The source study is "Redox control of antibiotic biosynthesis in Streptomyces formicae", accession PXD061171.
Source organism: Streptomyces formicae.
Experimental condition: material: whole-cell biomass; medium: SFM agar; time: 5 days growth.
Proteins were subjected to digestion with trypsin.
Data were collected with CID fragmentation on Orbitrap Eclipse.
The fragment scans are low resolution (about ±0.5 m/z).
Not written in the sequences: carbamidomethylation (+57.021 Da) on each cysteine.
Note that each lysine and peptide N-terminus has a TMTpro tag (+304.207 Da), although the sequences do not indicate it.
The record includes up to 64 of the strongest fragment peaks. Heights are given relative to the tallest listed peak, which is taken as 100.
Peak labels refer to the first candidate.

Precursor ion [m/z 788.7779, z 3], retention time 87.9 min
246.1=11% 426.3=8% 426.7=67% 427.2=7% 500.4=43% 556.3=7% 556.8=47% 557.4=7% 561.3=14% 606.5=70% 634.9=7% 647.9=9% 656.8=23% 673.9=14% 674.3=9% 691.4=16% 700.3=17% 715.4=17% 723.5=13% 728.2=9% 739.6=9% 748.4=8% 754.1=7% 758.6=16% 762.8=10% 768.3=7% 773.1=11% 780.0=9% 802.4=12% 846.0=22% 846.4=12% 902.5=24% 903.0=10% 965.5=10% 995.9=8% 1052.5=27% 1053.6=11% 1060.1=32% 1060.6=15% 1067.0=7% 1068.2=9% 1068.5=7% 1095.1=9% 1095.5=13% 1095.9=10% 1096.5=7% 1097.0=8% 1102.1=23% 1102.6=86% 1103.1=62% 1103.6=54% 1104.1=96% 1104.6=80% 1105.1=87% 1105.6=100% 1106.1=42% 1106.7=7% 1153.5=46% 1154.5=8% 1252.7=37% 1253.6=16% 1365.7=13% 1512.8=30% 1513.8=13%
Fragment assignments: y2 = 246.1, y4 = 561.3, y5 = 674.3, y6 = 802.4, y7 = 965.5, y8 = 1052.5, y9 = 1153.5, y10 = 1252.7, y11 = 1365.7, y12 = 1512.8, b2++ = 426.7, b3++ = 500.4, b4++ = 556.8, b5++ = 606.5, b6++ = 656.8, b7++ = 700.3, b9++ = 846.0, b10++ = 902.5, b11++ = 995.9, b12++ = 1060.1, b13++ = 1095.9, b7-H2O++ = 691.4, b8-H2O++ = 773.1, y8 isotope = 1053.6, y9 isotope = 1154.5, y10 isotope = 1253.6, y12 isotope = 1513.8
Putative peptide: KDFIVTSYQLWEAR
Reliability: very high
Alternatives: nothing close
Chemical formula: C98[13C]14H172N22[15N]4O29
Mass error: -0.7 ppm
Explained intensity: 42%
Cleavages seen: 12 of 13
Protein match: Indole-3-glycerol phosphate synthase (trpC, A0ABY3WUP2)
Protein's organism: Streptomyces formicae
Neutral mass: 2363.312 Da
Stretches of unproven order: K1-D2